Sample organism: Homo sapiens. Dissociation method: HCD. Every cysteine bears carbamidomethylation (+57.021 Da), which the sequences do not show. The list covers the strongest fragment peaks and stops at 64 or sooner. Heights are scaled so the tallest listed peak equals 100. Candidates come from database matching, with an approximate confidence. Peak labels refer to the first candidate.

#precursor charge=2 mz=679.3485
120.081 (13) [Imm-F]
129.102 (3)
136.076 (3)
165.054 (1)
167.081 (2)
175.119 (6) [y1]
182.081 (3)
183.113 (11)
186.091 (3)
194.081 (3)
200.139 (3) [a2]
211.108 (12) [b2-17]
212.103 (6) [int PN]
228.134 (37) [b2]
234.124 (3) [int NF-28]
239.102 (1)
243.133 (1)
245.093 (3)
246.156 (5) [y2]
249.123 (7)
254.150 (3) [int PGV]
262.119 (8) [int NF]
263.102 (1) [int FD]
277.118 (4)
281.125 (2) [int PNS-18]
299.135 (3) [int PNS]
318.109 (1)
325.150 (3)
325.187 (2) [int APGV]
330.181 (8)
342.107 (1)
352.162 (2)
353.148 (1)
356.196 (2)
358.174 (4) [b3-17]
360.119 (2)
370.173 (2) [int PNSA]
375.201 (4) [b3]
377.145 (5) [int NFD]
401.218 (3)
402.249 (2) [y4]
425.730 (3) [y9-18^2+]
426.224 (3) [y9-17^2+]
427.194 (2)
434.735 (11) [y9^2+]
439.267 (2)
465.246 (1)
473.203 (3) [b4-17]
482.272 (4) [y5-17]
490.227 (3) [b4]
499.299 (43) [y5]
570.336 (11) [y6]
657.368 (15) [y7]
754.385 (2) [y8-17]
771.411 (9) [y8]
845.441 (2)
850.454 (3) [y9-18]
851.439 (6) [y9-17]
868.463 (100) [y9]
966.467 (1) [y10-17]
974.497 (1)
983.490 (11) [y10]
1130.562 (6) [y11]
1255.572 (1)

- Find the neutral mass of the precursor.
  It comes to 1356.682 Da, via (m/z − 1.00728) × 2.

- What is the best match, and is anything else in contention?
  LNFDPNSAPGVAR
Match confidence: very strong

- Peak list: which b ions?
  b2, b3 and b4.

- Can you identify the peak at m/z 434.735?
  Identity of m/z 434.735: y9^2+ - the last 9 residues (PNSAPGVAR), charge 2+.

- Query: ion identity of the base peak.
  The m/z 868.463 peak is y9, meaning the last 9 residues (PNSAPGVAR), charge 1+.

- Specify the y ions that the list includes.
  y1, y2, y4, y5, y6, y7, y8, y9, y10 and y11.